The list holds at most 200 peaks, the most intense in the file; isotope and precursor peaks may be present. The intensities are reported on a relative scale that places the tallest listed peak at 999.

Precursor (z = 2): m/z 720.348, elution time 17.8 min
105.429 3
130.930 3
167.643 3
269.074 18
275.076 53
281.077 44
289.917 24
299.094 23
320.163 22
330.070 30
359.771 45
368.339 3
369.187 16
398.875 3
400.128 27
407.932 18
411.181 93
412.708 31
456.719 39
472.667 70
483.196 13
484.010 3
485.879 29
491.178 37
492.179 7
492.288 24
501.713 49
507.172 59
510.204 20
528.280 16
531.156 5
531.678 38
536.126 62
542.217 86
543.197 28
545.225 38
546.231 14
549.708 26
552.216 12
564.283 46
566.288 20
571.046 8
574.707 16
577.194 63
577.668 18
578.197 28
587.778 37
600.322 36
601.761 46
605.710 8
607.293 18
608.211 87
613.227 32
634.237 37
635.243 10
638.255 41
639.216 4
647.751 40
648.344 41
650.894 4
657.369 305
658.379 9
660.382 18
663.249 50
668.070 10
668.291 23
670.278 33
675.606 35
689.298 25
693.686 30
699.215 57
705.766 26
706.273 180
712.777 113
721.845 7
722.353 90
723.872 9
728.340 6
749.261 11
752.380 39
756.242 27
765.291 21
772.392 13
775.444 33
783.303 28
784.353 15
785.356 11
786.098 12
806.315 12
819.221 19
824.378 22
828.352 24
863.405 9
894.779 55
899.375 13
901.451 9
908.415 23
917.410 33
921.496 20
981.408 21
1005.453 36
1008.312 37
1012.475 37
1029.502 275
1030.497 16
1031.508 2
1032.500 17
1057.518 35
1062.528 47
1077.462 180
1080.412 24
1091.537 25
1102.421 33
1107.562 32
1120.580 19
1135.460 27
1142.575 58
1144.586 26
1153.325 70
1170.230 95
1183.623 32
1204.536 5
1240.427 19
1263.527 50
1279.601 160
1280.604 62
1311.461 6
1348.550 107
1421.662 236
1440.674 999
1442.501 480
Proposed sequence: C(+57.02)HLQEDPSNAIR [90%]
Intensity explained: 14%
Backbone bonds with an ion: 5 of 11
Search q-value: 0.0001
Residues whose order the peaks leave open: C1-H2, P7-R12
Peak labels:
ion	m/z
b3	411.181
y6	657.369
b5	668.291
b6-H2O	765.291
y7	772.392
b6	783.303
y8	901.451
y9-NH3	1012.475
y9	1029.502
y9 13C	1030.497
y9 13C2	1031.508
b10-NH3	1135.460
y10	1142.575

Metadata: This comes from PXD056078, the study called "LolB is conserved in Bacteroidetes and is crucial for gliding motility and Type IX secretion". The specimen is from Flavobacterium johnsoniae. Peptides were generated by digestion with trypsin. Note that the instrument was timsTOF Pro.